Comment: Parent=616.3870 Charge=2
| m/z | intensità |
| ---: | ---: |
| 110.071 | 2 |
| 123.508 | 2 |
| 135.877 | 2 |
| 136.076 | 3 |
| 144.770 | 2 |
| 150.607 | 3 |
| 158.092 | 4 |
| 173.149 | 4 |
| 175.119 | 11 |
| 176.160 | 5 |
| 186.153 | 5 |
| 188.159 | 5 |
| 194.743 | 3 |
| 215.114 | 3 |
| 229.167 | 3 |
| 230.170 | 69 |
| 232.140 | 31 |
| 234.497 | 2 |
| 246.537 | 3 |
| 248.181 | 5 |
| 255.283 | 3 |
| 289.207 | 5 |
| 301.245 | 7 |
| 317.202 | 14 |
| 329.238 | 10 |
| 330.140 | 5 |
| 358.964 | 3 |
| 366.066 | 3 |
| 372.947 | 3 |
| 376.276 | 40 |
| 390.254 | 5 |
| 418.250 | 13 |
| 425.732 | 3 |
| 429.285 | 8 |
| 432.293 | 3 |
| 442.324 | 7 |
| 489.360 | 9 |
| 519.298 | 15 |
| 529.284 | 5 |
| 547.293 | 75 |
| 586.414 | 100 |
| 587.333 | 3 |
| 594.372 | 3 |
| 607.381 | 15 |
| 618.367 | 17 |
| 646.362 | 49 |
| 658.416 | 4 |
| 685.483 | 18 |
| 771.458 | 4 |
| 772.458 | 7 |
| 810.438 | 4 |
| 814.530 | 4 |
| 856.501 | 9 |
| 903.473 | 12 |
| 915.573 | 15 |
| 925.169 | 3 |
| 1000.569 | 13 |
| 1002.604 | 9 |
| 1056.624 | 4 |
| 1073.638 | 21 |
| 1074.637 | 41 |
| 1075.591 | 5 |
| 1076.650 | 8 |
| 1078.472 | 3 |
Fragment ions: y1 = 376.276, y2 = 489.360, y3 = 586.414, y4 = 685.483, y5 = 814.530, y6 = 915.573, b1 = 317.202, b2 = 418.250, b3 = 547.293, b4 = 646.362, b6 = 856.501, b3-H2O = 529.284, a1 = 289.207, a2 = 390.254, a3 = 519.298, a4 = 618.367, p-H2O 2+ = 607.381, whole tag = 230.170
Interpretation: [+229.1629]-STEVPLK[+229.1629] (prob. 0.99)
Mods: a TMT 6/10/11-plex tag on the N-terminus and a TMT 6/10/11-plex tag on K7
Formula: C50[13C]8H100N10[15N]2O16
Monoisotopic mass: 1230.7589 Da
Error: +0.4 ppm
Cleavages seen: 6 of 6
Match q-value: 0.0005
Measured neutral mass: 1230.759 Da
Residues whose order the peaks leave open: none

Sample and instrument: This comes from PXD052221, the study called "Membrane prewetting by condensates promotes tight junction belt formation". Derived from Canis lupus familiaris. Experimental condition: strain: MDCK-II. Protease for the digest: trypsin. MS instrument: Orbitrap Fusion Lumos.